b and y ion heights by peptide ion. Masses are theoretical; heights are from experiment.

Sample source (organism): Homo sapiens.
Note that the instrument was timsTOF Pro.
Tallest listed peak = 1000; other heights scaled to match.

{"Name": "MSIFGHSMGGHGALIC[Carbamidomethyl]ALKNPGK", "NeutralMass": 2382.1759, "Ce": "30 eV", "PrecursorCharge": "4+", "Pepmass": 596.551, "ms2": [[219.080, 636, "b2"], [301.187, 428, "y3"], [328.708, 948, "y6^2"], [444.242, 130, "y8^2"], [500.784, 649, "y9^2"], [543.325, 610, "y5"], [600.258, 130, "b12^2"], [635.776, 636, "b13^2"], [656.409, 117, "y6"], [692.318, 559, "b14^2"], [727.446, 117, "y7"], [748.860, 1000, "b15^2"], [864.394, 727, "b17^2"], [887.477, 545, "y8"], [891.385, 260, "b8"], [1005.428, 559, "b10"], [1113.645, 468, "y10"], [1184.682, 714, "y11"], [1241.703, 117, "y12"]]}

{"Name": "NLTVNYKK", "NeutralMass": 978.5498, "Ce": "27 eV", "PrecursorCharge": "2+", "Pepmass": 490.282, "ms2": [[275.208, 563, "y2"], [329.182, 452, "b3"], [438.271, 627, "y3"], [552.314, 317, "y4"], [651.382, 563, "y5"], [752.430, 1000, "y6"], [865.514, 421, "y7"]]}

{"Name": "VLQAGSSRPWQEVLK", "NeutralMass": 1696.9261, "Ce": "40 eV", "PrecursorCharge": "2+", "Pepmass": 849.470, "ms2": [[260.197, 303, "y2"], [341.218, 682, "b3"], [488.308, 530, "y4"], [556.309, 136, "b6"], [616.366, 1000, "y5"], [799.442, 591, "b8"], [899.499, 803, "y7"], [1210.633, 424, "b11"], [1286.685, 167, "y11"], [1339.675, 591, "b12"], [1357.722, 303, "y12"], [1438.744, 364, "b13"], [1485.781, 485, "y13"], [1551.828, 333, "b14"]]}

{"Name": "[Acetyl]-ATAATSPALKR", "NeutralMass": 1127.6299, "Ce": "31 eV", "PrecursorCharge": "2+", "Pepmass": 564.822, "ms2": [[286.140, 1000, "b3"], [357.177, 702, "b4"], [487.335, 386, "y4"], [584.388, 965, "y5"], [671.420, 930, "y6"], [772.468, 509, "y7"], [843.505, 421, "y8"], [914.542, 158, "y9"]]}

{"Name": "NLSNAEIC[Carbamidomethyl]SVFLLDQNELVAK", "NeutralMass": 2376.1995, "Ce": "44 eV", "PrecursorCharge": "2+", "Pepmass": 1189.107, "ms2": [[430.302, 1000, "y4"], [629.289, 672, "b6"], [673.388, 344, "y6"], [742.373, 562, "b7"], [801.446, 172, "y7"], [902.404, 781, "b8"], [916.473, 281, "y8"], [1029.557, 312, "y9"], [1088.504, 531, "b10"], [1142.642, 359, "y10"], [1289.710, 578, "y11"], [1348.657, 312, "b12"], [1388.778, 672, "y12"], [1461.741, 328, "b13"], [1475.810, 453, "y13"]]}

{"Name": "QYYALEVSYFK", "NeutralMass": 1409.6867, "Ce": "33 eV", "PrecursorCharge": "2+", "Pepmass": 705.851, "ms2": [[455.193, 391, "b3"], [457.245, 283, "y3"], [544.277, 1000, "y4"], [643.345, 293, "y5"], [768.356, 348, "b6"], [772.388, 641, "y6"], [885.472, 587, "y7"], [954.457, 98, "b8"], [956.509, 772, "y8"], [1119.572, 402, "y9"], [1282.635, 196, "y10"]]}

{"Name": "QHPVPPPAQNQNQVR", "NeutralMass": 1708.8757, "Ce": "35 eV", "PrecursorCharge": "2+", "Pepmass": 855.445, "ms2": [[266.125, 1000, "b2"], [363.178, 352, "b3"], [402.246, 527, "y3"], [462.246, 714, "b4"], [559.299, 461, "b5"], [758.390, 539, "y6"], [824.441, 472, "b8"], [886.449, 527, "y7"], [1151.592, 110, "y10"], [1248.644, 780, "y11"], [1444.766, 428, "y13"]]}

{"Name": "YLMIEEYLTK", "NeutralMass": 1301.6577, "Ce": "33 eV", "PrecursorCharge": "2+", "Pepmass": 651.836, "ms2": [[277.155, 1000, "b2"], [361.245, 93, "y3"], [408.195, 204, "b3"], [521.279, 278, "b4"], [524.308, 93, "y4"], [650.322, 509, "b5"], [653.350, 731, "y5"], [779.364, 361, "b6"], [782.393, 537, "y6"], [895.477, 657, "y7"], [1026.518, 852, "y8"], [1139.602, 93, "y9"]]}